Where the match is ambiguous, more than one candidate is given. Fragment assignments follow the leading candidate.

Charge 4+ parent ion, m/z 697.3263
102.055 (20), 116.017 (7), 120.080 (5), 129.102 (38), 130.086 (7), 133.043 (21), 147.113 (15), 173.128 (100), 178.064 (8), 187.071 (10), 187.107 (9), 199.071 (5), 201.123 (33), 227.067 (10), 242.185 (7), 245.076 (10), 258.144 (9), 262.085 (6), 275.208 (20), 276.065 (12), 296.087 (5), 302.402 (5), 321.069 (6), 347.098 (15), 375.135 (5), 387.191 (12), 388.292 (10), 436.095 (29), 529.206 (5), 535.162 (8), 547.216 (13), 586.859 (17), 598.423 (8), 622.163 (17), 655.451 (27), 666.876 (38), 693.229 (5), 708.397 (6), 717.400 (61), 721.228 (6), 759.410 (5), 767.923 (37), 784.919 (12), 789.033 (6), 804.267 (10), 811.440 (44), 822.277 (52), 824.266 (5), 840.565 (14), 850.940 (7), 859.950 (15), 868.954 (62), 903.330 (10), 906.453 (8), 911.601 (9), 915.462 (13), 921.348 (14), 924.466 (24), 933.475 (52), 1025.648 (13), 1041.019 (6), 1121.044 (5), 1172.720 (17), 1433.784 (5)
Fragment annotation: [(147.113, "y1 +K"), (275.208, "y2 +K"), (388.292, "y3 +L"), (598.423, "y5 +PL"), (655.451, "y6 +G"), (840.565, "y7 +K[+57.0215]"), (911.601, "y8 +A"), (1025.648, "y9 +N"), (1172.720, "y10 +F"), (586.859, "y10^2+"), (666.876, "y11^2+ +C[+57.0215]"), (1433.784, "y12 +T"), (717.400, "y12^2+"), (767.923, "y13^2+ +T"), (811.440, "y14^2+ +S"), (868.954, "y15^2+ +D"), (933.475, "y16^2+ +E"), (201.123, "b2 +SL"), (258.144, "b3 +G"), (387.191, "b4 +E"), (547.216, "b5 +C[+57.0215]"), (822.277, "b7 +C[+57.0215]D"), (921.348, "b8 +V"), (129.102, "y1-18"), (130.086, "y1-17"), (708.397, "y12-18^2+"), (759.410, "y13-17^2+"), (859.950, "y15-18^2+"), (924.466, "y16-18^2+"), (529.206, "b5-18"), (804.267, "b7-18"), (903.330, "b8-18"), (173.128, "a2"), (187.071, "internal GE"), (227.067, "internal ED-18"), (242.185, "internal LK"), (245.076, "internal ED"), (262.085, "internal TC[+57.0215]"), (276.065, "internal C[+57.0215]D"), (321.069, "internal C[+57.0215]C[+57.0215]"), (375.135, "internal C[+57.0215]DV"), (436.095, "internal C[+57.0215]C[+57.0215]D"), (535.162, "internal C[+57.0215]C[+57.0215]DV"), (102.055, "E immonium"), (120.080, "F immonium"), (133.043, "C(cam) immonium")]
Proposed peptide: SLGEC[+57.0215]C[+57.0215]DVEDSTTC[+57.0215]FNAK[+57.0215]GPLLKK
Conf.: probable
Modified residues: carbamidomethylation on C5, carbamidomethylation on C6, carbamidomethylation on C14 and carbamidomethylation on K18 | Molecular formula: C115H188N32O42S3 | Calculated monoisotopic mass: 2785.2721 Da | Mass error: +1.4 ppm | Explained intensity: 87% | Bonds covered: 20 of 23 | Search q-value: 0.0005 | From protein: Vitamin D-binding protein (GC, P02774) | Protein positions: 371-394 | Species: Homo sapiens | Observed mass: 2785.276 Da

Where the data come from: Source organism: Homo sapiens. Recorded for this sample: material: synovial fluid; clinical group: knee osteoarthritis. Digestion was done with trypsin. How were the spectra acquired? On Q Exactive HF-X, using HCD.